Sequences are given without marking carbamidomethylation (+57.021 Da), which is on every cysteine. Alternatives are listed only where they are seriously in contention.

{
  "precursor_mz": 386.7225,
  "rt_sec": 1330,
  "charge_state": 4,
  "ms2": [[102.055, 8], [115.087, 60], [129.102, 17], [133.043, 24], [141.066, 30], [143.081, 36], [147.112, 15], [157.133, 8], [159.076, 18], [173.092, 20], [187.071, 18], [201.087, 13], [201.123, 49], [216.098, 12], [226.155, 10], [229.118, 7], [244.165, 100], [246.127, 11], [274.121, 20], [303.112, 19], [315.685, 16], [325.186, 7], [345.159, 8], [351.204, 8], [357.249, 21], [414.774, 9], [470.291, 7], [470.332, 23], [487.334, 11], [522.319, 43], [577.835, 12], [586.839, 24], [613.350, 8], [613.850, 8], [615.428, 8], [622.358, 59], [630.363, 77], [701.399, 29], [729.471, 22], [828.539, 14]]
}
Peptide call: ADIAESQVNKLRAK isolated at M+1
Certainty: high
Modified residues: none
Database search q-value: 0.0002
Order not fixed by the main ion series: A1-D2, S6-Q7, L11-A13
Assigned peaks:
imm E: 102.055
y1-H2O: 129.102
y1: 147.112
a2: 159.076
b2: 187.071
y2-NH3: 201.123
y7(2+): 414.774
y8-NH3(2+): 470.291
y4: 487.334
y9(2+): 522.319
y10-H2O(2+): 577.835
y10(2+): 586.839
y11-H2O(2+): 613.350
y11-NH3(2+): 613.850
y5: 615.428
y11(2+): 622.358
y6: 729.471
y7: 828.539

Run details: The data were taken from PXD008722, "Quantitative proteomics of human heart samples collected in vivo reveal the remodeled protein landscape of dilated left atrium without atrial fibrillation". The sample is from Homo sapiens. Sample details: material: right atrium biopsy; clinical group: mitral valve regurgitation; fraction: 9. Protease used: trypsin. Mass spectrometer: Q Exactive. Fragmentation method: HCD.